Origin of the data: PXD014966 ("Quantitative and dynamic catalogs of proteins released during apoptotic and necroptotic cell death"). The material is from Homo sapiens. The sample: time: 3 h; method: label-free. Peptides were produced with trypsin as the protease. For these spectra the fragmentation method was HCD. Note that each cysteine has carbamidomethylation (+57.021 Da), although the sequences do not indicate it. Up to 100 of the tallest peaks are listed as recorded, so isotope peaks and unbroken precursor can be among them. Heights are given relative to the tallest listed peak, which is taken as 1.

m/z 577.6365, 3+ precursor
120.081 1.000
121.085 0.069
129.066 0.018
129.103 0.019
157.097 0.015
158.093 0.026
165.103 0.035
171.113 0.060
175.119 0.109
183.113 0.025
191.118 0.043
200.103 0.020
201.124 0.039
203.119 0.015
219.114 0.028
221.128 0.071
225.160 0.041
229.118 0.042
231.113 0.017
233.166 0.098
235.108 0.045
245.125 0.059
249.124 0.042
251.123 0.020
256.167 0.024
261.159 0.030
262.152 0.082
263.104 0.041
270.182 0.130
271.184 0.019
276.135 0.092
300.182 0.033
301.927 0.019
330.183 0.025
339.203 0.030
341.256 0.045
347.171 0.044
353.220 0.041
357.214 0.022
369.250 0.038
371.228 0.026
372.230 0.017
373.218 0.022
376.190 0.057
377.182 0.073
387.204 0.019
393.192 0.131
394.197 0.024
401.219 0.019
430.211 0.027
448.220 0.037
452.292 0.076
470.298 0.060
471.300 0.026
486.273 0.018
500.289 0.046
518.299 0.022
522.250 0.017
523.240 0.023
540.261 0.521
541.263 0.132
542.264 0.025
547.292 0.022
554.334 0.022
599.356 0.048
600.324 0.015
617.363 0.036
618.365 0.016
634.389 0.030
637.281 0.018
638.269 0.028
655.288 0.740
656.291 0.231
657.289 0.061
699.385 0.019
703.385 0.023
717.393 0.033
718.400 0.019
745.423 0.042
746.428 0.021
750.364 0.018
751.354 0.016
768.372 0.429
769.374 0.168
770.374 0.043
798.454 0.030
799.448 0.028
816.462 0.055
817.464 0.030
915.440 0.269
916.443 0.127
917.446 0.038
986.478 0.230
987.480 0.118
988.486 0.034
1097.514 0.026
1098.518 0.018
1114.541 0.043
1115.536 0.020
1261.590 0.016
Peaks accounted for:
* 175.119 = y1 +R
* 262.152 = y2 +S
* 393.192 = y3 +M
* 540.261 = y4 +F
* 655.288 = y5 +D
* 768.372 = y6 +I
* 915.440 = y7 +F
* 986.478 = y8 +A
* 1114.541 = y9 +Q
* 171.113 = b2 +LG
* 270.182 = b3 +V
* 369.250 = b4 +V
* 470.298 = b5 +T
* 617.363 = b6 +F
* 745.423 = b7 +Q
* 816.462 = b8 +A
* 158.093 = y1-NH3
* 245.125 = y2-NH3
* 522.250 = y4-H2O
* 523.240 = y4-NH3
* 637.281 = y5-H2O
* 750.364 = y6-H2O
* 1097.514 = y9-NH3
* 452.292 = b5-H2O
* 599.356 = b6-H2O
* 798.454 = b8-H2O
* 341.256 = a4
* 129.103 = internal GV-CO
* 157.097 = internal GV
* 183.113 = internal VT-H2O
* 191.118 = internal AF-CO
* 200.103 = internal QA
* 201.124 = internal VT
* 219.114 = internal AF
* 221.128 = internal TF-CO
* 229.118 = internal ID
* 231.113 = internal TF-H2O
* 233.166 = internal FI-CO
* 235.108 = internal DF-CO
* 249.124 = internal TF
* 256.167 = internal GVV
* 261.159 = internal FI
* 263.104 = internal DF
* 276.135 = internal FQ
* 347.171 = internal FQA
* 357.214 = internal GVVT
* 376.190 = internal FID
* 377.182 = internal TFQ
* 448.220 = internal TFQA
* 120.081 = immonium F
* 121.085 = immonium F M+1
* 271.184 = b3 M+1
* 394.197 = y3 M+1
* 471.300 = b5 M+1
* 541.263 = y4 M+1
* 542.264 = y4 M+2
* 618.365 = b6 M+1
* 656.291 = y5 M+1
* 657.289 = y5 M+2
* 746.428 = b7 M+1
* 769.374 = y6 M+1
* 770.374 = y6 M+2
* 817.464 = b8 M+1
* 916.443 = y7 M+1
* 917.446 = y7 M+2
* 987.480 = y8 M+1
* 988.486 = y8 M+2
* 1098.518 = y9-NH3 M+1
* 1115.536 = y9 M+1
Proposed peptide: LGVVTFQAFIDFMSR
How sure: almost certain
Runners-up: none close
Modified residues: none
Molecular formula: C81H123N19O21S
Calculated mass: 1729.8862 Da
Precursor mass error: +0.9 ppm
Cleavages seen: 13 of 14
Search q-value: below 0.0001
From protein: Alpha-actinin-1 (ACTN1, P12814)
Position in protein: 804-818
Observed mass: 1729.888 Da
Order not fixed by the main ion series: L1-G2